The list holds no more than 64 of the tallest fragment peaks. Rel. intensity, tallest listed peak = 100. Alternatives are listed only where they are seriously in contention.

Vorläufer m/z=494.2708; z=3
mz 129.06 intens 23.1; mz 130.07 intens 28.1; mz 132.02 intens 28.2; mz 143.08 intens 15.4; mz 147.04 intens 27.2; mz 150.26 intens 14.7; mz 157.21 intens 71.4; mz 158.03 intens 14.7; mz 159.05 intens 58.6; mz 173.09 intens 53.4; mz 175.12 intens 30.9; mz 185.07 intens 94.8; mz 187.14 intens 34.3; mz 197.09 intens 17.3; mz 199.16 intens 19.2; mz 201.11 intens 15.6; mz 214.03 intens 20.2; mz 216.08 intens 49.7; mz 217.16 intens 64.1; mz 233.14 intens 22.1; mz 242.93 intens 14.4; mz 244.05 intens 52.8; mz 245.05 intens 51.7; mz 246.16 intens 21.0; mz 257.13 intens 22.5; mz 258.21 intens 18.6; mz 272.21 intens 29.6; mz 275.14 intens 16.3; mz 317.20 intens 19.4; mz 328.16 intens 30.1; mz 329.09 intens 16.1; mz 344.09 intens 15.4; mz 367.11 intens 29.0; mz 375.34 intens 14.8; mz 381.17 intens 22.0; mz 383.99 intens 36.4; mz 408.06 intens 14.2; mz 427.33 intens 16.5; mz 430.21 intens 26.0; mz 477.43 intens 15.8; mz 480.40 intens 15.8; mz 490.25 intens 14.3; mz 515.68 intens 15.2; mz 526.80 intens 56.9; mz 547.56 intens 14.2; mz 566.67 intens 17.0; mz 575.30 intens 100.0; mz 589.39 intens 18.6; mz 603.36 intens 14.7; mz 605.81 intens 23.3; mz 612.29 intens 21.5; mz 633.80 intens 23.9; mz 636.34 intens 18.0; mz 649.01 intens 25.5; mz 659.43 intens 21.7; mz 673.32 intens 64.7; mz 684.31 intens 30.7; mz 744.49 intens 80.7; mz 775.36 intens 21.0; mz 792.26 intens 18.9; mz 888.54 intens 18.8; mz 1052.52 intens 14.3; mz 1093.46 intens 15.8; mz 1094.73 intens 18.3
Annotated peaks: 175.12: y1, 272.21: y2, 792.26: y6, 1052.52: y8, 526.80: y8^2+, 575.30: y9^2+, 383.99: y9^3+, 649.01: y10^2+, 684.31: y11^2+, 185.07: b2, 605.81: b10^2+, 612.29: y5-NH3, 157.21: a2
Best match: LAFPFLYNSRPR (confident)
Mods: none
Share of listed intensity explained: 30%
Bonds covered: 7 of 11
Protein: MPN domain-containing protein (AB1Y20_013004, A0AB34IJZ9)

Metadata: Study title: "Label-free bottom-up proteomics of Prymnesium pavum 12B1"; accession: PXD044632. The material is from Prymnesium parvum. The sample: strain: 12B1; material: lyophilized cell pellet; extract: tryptic peptides (urea/SDS lysate). Digestion of the proteins employed trypsin. The mass spectrometer used was Orbitrap Fusion, with HCD as the fragmentation method. Fragment tolerance: 0.5 m/z.